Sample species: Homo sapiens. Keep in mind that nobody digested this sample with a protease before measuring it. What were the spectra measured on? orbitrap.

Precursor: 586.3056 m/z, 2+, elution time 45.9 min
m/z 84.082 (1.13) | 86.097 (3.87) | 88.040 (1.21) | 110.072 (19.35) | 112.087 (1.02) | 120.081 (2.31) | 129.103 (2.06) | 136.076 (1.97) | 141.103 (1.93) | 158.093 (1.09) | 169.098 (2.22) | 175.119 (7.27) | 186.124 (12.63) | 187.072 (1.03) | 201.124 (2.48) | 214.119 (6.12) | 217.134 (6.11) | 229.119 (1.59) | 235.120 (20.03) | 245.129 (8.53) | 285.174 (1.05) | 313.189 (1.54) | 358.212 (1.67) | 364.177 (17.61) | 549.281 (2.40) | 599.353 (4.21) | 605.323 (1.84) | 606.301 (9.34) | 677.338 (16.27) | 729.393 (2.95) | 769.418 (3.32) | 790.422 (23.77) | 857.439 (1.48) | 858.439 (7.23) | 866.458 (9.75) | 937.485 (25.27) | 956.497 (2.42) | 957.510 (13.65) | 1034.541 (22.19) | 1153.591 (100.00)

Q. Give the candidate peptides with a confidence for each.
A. HPFIAGPYNR (0.99)

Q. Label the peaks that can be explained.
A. 86.097 -> immonium L/I, 110.072 -> immonium H, 112.087 -> immonium R-NH3, 120.081 -> immonium F, 136.076 -> immonium Y, 158.093 -> y1-NH3, 175.119 -> y1, 217.134 -> internal-PF-CO, 235.120 -> b2, 245.129 -> internal-PF, 358.212 -> internal-PFI, 364.177 -> b3-H2O, 549.281 -> y4, 605.323 -> b6-H2O, 606.301 -> y5, 677.338 -> y6, 790.422 -> y7, 937.485 -> y8, 1034.541 -> y9
Looks chimeric with: NVVEEPVVER/2 at m/z 585.31, with 214.119 -> b2, 313.189 -> b3, 599.353 -> y5, 857.439 -> y7, 866.458 -> b8